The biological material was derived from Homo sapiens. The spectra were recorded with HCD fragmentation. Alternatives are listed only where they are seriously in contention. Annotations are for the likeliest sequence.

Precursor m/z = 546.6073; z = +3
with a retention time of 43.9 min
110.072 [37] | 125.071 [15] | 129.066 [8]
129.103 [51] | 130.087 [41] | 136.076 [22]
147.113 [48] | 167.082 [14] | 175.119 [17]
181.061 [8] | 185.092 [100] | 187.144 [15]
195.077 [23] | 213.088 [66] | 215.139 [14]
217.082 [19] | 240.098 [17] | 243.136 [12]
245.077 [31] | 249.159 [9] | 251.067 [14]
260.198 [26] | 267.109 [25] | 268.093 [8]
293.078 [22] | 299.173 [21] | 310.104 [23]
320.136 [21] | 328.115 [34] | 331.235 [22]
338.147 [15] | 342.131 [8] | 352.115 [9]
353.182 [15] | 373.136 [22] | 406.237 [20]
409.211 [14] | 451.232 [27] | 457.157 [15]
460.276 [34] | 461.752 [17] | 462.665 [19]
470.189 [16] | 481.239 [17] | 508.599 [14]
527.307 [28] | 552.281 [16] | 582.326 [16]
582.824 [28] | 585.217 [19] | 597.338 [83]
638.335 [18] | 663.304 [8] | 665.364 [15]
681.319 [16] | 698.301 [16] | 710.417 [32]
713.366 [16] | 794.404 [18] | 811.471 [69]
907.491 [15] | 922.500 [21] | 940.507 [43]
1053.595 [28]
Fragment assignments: immonium H = 110.072, y1-18 = 129.103, y1-17 = 130.087, y1 = 147.113, a2 = 185.092, int. TL-28 = 187.144, b2-18 = 195.077, b2 = 213.088, int. TL = 215.139, int. DE-28 = 217.082, int. LE = 243.136, int. DE = 245.077, y2 = 260.198, int. HE = 267.109, y5^2 = 299.173, b3-18 = 310.104, int. HEA-18 = 320.136, b3 = 328.115, y3 = 331.235, int. HEA = 338.147, int. PDE = 342.131, int. DEQ = 373.136, y7^2 = 406.237, int. LHEA = 451.232, b4 = 457.157, y4 = 460.276, y8-18^2 = 461.752, int. PDEQ = 470.189, int. ETLH = 481.239, y9^2 = 527.307, y10-18^2 = 582.326, y10-17^2 = 582.824, b5 = 585.217, y5 = 597.338, b6 = 698.301, y6 = 710.417, y12^2 = 713.366, y7 = 811.471, y8-18 = 922.500, y8 = 940.507, y9 = 1053.595
Candidate: DPDEQLETLHEALK
Match confidence: near certain, 98%
Calculated mass: 1636.7944 Da
Precursor error: +3.4 ppm
Matched intensity: 79%
Source protein: N-chimaerin (CHN1, P15882)
Location: 371-384